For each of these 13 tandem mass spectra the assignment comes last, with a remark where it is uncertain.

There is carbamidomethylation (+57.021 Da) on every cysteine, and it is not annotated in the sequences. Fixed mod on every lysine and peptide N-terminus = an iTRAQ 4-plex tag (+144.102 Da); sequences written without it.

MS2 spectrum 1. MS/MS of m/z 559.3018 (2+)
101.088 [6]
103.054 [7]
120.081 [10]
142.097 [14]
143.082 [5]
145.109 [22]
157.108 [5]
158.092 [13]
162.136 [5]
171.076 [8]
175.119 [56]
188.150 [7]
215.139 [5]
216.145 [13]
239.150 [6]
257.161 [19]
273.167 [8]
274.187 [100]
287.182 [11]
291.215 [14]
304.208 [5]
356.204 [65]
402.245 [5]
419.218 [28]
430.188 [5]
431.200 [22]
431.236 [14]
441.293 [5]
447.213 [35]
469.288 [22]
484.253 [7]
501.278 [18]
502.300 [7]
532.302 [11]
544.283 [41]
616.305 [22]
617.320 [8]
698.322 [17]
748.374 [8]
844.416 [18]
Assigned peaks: 175.119 y1 +R; 274.187 y2 +V; 502.300 y4 +ID; 617.320 y5 +D; 273.167 b1 +Q; 501.278 b3 +ID; 616.305 b4 +D; 844.416 b6 +ID; 157.108 y1-18; 158.092 y1-17; 257.161 y2-17; 484.253 b3-17; 145.109 whole tag
Match: QIDDIDVR - confident, 99%
Molecular formula: C44[13C]3H80N13[15N]O17
Monoisotopic mass: 1116.5897 Da
Source protein: Apolipoprotein B-100 (APOB, P04114)
Observed mass: 1116.589 Da
Order not shown by the fragments: I2-D3, I5-D6

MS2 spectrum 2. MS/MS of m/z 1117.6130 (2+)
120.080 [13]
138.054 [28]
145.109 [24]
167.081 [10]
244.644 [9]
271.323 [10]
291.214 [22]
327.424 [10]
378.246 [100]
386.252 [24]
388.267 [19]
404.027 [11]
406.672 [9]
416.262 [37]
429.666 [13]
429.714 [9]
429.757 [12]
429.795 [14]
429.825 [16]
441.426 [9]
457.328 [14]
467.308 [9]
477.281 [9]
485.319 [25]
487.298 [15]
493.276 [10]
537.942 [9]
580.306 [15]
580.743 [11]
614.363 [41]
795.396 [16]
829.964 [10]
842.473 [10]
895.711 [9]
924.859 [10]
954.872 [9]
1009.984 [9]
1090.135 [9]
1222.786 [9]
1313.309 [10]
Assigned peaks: 291.214 y1 +K; 378.246 y2 +S; 493.276 y3 +D; 580.306 y4 +S; 795.396 y6 +SQ; 386.252 b2 +LQ; 485.319 b3 +V; 614.363 b4 +E; 842.473 b6 +LD; 467.308 b3-18; 457.328 a3; 145.109 whole tag
Match: LQVELDNVTGLLSQSDSK - confident, 99%
Molecular formula: C90[13C]6H164N24[15N]2O34
Monoisotopic mass: 2233.2045 Da
Source protein: Myosin-9 (MYH9, P35579)
Observed mass: 2233.211 Da
Order not shown by the fragments: L1-Q2, L5-D6, N7-L12, S13-Q14

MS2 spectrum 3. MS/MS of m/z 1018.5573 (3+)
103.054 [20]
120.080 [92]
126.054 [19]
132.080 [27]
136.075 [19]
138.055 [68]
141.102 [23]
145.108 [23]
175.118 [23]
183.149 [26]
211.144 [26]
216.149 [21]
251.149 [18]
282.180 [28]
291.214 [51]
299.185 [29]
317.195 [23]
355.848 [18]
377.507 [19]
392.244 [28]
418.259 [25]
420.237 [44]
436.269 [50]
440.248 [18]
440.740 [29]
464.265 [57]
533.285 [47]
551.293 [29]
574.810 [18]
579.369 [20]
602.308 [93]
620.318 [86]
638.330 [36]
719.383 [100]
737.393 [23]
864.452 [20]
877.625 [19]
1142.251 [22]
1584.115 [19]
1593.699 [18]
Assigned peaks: 175.118 y1 +R; 440.740 y8^2+; 216.149 b1 +A; 317.195 b2 +T; 464.265 b3 +F; 551.293 b4 +S; 638.330 b5 +S; 737.393 b6 +V; 299.185 b2-18; 533.285 b4-18; 620.318 b5-18; 719.383 b6-18; 436.269 a3; 183.149 internal PL-28; 211.144 internal PL; 282.180 internal PLA; 440.248 internal PLAAS; 120.080 imm(F); 145.108 whole tag
Match: ATFSSVPLAASISAVSLEVAQPGPSNRPR - fairly confident, 90%
Molecular formula: C131[13C]3H221N38[15N]O42
Monoisotopic mass: 3052.6427 Da
Source protein: Basement membrane-specific heparan sulfate proteoglycan core protein (HSPG2, P98160)
Observed mass: 3052.650 Da
Order not shown by the fragments: P7-Q21, P22-P28

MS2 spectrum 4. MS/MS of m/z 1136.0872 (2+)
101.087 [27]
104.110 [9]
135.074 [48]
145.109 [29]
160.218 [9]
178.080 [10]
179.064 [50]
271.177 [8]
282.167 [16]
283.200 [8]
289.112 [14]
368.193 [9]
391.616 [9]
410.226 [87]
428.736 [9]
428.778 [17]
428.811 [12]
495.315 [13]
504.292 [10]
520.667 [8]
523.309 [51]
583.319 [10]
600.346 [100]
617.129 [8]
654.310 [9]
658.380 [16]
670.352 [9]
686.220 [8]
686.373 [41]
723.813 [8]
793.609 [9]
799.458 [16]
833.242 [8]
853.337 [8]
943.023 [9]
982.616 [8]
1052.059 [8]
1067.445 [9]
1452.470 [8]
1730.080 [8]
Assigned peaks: 600.346 y5; 282.167 b1 +H; 410.226 b2 +Q; 523.309 b3 +L; 686.373 b4 +Y; 799.458 b5 +I; 271.177 y2-17; 583.319 y5-17; 495.315 a3; 658.380 a4; 145.109 whole tag
Match: HQLYIDETVNSNIPTNLR - fairly confident, 90%
Molecular formula: C96[13C]3H159N28[15N]O32
Monoisotopic mass: 2270.1777 Da
Source protein: Fibrinogen beta chain (FGB, P02675)
Observed mass: 2270.160 Da
Order not shown by the fragments: D6-I13, P14-R18

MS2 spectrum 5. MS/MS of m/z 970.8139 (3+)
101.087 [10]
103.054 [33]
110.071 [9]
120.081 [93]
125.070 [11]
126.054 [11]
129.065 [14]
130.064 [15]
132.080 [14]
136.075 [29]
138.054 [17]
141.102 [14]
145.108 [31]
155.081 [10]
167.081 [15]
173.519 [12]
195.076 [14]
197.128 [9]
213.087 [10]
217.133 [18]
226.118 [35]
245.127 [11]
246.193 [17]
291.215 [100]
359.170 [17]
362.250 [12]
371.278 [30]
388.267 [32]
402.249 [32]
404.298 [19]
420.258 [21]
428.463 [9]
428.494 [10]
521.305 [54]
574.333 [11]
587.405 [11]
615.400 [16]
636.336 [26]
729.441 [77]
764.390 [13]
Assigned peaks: 291.215 y1 +K; 420.258 y2 +E; 521.305 y3 +T; 636.336 y4 +D; 764.390 y5 +Q; 371.278 b2 +LL; 615.400 b4 +PF; 729.441 b5 +N; 402.249 y2-18; 587.405 a4; 217.133 internal PF-28; 226.118 internal PQ; 245.127 internal PF; 359.170 internal PFN; 120.081 imm(F); 145.108 whole tag
Match: LLPFNPQLFQNNCGETEQDTEK - fairly confident, 90%
Molecular formula: C121[13C]6H196N32[15N]2O42S
Monoisotopic mass: 2909.4109 Da
Source protein: Endonuclease domain-containing 1 protein (ENDOD1, O94919)
Observed mass: 2909.420 Da
Order not shown by the fragments: L1-L2, P3-F4, P6-E17

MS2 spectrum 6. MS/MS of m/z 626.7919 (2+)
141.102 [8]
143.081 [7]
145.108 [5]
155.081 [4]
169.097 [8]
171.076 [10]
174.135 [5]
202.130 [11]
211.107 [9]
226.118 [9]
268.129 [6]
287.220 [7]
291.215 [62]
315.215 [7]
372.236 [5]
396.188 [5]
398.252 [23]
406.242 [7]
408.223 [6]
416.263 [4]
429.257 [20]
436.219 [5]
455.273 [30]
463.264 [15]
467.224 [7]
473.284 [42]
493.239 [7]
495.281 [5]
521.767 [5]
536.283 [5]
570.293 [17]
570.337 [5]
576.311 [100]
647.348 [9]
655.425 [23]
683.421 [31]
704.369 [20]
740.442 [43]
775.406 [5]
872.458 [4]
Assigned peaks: 145.108 whole tag
Match: AEMMELNDR - tentative, 60%
Observed mass: 1251.569 Da

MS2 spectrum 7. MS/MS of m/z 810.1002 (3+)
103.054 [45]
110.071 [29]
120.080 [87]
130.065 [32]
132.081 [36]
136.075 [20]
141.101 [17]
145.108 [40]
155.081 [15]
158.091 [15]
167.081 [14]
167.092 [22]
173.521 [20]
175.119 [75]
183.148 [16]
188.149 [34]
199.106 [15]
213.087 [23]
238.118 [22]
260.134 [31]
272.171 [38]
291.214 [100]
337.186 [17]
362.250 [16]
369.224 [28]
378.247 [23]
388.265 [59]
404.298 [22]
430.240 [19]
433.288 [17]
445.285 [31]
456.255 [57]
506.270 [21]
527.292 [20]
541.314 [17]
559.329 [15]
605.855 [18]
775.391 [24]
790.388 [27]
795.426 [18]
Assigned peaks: 175.119 y1 +R; 272.171 y2 +P; 369.224 y3 +P; 605.855 y10^2+; 260.134 b1 +D; 775.391 b6; 158.091 y1-17; 795.426 y6-17; 456.255 b3-18; 527.292 b4-18; 145.108 whole tag
Match: DLTATEVQSETALLTWRPPR - fairly confident, 90%
Molecular formula: C104[13C]3H174N29[15N]O34
Monoisotopic mass: 2427.2880 Da
Source protein: Tenascin (TNC, P24821)
Observed mass: 2427.279 Da
Order not shown by the fragments: L2-E6, V7-E10, T11-R17

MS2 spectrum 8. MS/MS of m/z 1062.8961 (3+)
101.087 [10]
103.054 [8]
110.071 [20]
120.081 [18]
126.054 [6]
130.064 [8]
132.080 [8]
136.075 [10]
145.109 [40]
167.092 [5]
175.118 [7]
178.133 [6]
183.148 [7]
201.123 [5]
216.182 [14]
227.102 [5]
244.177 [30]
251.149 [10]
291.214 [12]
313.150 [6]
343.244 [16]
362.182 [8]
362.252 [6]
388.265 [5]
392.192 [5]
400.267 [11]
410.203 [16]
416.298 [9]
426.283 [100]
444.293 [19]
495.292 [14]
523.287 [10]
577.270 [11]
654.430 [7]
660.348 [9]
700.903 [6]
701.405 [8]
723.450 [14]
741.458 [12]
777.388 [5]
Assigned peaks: 175.118 y1 +R; 577.270 y4 +SWE; 777.388 y6 +TV; 244.177 b1 +V; 343.244 b2 +V; 444.293 b3 +T; 654.430 b5 +PL; 741.458 b6 +S; 700.903 b12^2+; 426.283 b3-18; 723.450 b6-18; 216.182 a1; 416.298 a3; 201.123 internal VT; 251.149 internal LH; 313.150 internal PTN; 410.203 internal PPTN; 523.287 internal PPTNL; 660.348 internal PPTNLH; 110.071 imm(H); 145.109 whole tag; 701.405 b12^2+ 13C
Match: VVTPLSPPTNLHLEANPDTGVLTVSWER - fairly confident, 90%
Molecular formula: C140[13C]3H228N37[15N]O44
Monoisotopic mass: 3185.6843 Da
Source protein: Fibronectin (FN1, P02751)
Observed mass: 3185.666 Da
Order not shown by the fragments: P4-L5, P7-H12, L13-L22, T23-V24, S25-E27

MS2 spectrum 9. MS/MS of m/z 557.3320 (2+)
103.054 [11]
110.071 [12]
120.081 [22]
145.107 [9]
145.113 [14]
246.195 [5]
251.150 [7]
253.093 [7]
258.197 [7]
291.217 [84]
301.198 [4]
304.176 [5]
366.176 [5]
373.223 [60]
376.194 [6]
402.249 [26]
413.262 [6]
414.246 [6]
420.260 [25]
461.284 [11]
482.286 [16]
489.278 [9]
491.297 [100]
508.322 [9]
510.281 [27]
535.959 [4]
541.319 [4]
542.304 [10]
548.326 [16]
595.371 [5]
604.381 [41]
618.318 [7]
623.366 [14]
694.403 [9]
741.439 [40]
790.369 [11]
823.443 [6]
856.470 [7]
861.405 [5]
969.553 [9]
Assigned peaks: 291.217 y1 +K; 420.260 y2 +E; 491.297 y3 +A; 604.381 y4 +L; 741.439 y5 +H; 856.470 y6 +D; 258.197 b1 +L; 373.223 b2 +D; 510.281 b3 +H; 623.366 b4 +L; 694.403 b5 +A; 823.443 b6 +E; 402.249 y2-18; 482.286 a3; 595.371 a4; 548.326 p-18^2+; 251.150 internal HL; 253.093 internal DH; 366.176 internal DHL; 110.071 imm(H)
Match: LDHLAEK - confident, 99%
Molecular formula: C44[13C]6H84N12[15N]2O14
Monoisotopic mass: 1112.6433 Da
Observed mass: 1112.649 Da
Order not shown by the fragments: none

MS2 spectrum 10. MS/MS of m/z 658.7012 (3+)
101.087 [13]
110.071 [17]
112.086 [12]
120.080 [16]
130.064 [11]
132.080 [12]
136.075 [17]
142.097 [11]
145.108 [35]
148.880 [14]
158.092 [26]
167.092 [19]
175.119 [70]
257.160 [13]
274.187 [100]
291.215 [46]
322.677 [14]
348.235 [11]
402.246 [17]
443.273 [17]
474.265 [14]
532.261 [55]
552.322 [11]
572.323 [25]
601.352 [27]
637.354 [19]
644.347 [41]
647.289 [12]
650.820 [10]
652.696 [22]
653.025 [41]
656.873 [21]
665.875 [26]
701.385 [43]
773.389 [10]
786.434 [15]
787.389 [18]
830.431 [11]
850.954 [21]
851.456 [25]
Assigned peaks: 175.119 y1 +R; 274.187 y2 +V; 474.265 y4 +AE; 701.385 y6 +QV; 830.431 y7 +E; 601.352 y9^2+ +VK; 665.875 y10^2+ +E; 572.323 y13^3+ +RLD; 644.347 b4; 322.677 b4^2+; 773.389 b5 +E; 637.354 b8^2+ +VKE; 786.434 b11^2+ +QVA; 850.954 b12^2+ +E; 158.092 y1-17; 257.160 y2-17; 656.873 y10-18^2+; 652.696 p-18^3+; 653.025 p-17^3+; 402.246 internal KE; 112.086 imm(R-17); 145.108 whole tag; 851.456 b12^2+ 13C
Match: DRLDEVKEQVAEVR - confident, 99%
Molecular formula: C78[13C]6H144N24[15N]2O28
Monoisotopic mass: 1973.0785 Da
Source protein: Apolipoprotein E (APOE, P02649)
Observed mass: 1973.082 Da
Order not shown by the fragments: R2-D4, V6-K7, Q9-V10

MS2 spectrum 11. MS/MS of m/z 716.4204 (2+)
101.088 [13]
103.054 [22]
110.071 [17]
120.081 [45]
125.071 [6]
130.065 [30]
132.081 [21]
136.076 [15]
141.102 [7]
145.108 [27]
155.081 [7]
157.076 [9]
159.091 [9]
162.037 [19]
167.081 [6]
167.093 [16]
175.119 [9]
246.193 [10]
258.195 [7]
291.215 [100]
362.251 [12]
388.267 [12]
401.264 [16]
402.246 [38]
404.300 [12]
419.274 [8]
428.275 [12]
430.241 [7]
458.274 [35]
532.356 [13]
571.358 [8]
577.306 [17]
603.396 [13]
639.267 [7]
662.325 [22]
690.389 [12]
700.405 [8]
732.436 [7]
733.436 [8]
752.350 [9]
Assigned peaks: 291.215 y1 +K; 419.274 y2 +Q; 532.356 y3 +L; 603.396 y4 +A; 732.436 y5 +E; 258.195 b1 +L; 458.274 b3 +AE; 571.358 b4 +L; 700.405 b5 +E; 401.264 y2-18; 402.246 y2-17; 145.108 whole tag
Match: LAELEEALQK - confident, 99%
Molecular formula: C58[13C]6H110N14[15N]2O20
Monoisotopic mass: 1430.8224 Da
Source protein: Keratin, type II cytoskeletal 5 (KRT5, P13647)
Observed mass: 1430.826 Da
Order not shown by the fragments: A2-E3

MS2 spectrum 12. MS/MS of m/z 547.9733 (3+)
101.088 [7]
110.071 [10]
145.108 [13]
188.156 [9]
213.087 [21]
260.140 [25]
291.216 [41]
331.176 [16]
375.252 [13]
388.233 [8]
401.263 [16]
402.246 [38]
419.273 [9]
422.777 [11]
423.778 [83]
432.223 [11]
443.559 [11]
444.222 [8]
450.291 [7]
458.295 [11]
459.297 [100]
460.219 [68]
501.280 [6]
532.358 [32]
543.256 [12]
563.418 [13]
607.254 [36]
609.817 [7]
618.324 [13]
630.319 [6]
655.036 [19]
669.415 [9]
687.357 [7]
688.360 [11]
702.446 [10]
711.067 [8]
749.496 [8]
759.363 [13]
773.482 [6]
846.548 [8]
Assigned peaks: 291.216 y1 +K; 419.273 y2 +Q; 532.358 y3 +L; 669.415 y4 +H; 501.280 b3 +QVE; 630.319 b4 +E; 759.363 b5 +E; 401.263 y2-18; 402.246 y2-17; 110.071 imm(H); 145.108 whole tag
Match: QVEEELTHLQK - confident, 99%
Molecular formula: C66[13C]6H120N18[15N]2O23
Monoisotopic mass: 1640.8977 Da
Source protein: Isoform 2 of Tropomyosin alpha-4 chain (TPM4, P67936-2)
Observed mass: 1640.898 Da
Order not shown by the fragments: Q1-E3, L6-T7

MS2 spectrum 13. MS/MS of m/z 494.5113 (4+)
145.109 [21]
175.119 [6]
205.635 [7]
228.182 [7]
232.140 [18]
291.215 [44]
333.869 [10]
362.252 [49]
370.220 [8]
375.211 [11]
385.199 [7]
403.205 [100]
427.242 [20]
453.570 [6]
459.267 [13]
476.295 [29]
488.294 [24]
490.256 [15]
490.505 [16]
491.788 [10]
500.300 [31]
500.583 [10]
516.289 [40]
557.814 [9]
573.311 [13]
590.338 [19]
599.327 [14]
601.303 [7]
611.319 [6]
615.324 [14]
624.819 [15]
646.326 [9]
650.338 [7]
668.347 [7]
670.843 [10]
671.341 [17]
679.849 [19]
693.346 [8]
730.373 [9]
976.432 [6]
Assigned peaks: 291.215 y1 +K; 362.252 y2 +A; 476.295 y3 +N; 590.338 y4 +N; 500.300 y6^2+ +KH; 333.869 y6^3+; 557.814 y7^2+ +D; 615.324 y8^2+ +D; 679.849 y9^2+ +E; 453.570 y9^3+; 730.373 y10^2+ +T; 232.140 b1 +S; 403.205 b3 +GN; 516.289 b4 +L; 976.432 b8; 624.819 b9^2+ +K; 693.346 b10^2+ +H; 500.583 b11^3+ +N; 459.267 y3-17; 573.311 y4-17; 491.788 y6-17^2+; 670.843 y9-18^2+; 671.341 y9-17^2+; 385.199 b3-18; 599.327 b5-18; 375.211 a3; 488.294 a4; 490.256 p-17^4+; 145.109 whole tag; 490.505 p-17^4+ 13C
Match: SGNLTEDDKHNNAK - confident, 99%
Molecular formula: C73[13C]9H135N24[15N]3O29
Monoisotopic mass: 1974.0132 Da
Source protein: Plastin-3 (PLS3, P13797)
Observed mass: 1974.016 Da
Order not shown by the fragments: G2-N3

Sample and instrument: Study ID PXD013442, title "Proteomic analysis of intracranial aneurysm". The material is from Homo sapiens. Proteins were cut into peptides with trypsin. The measurements used LTQ Orbitrap as the mass spectrometer and HCD for fragmentation.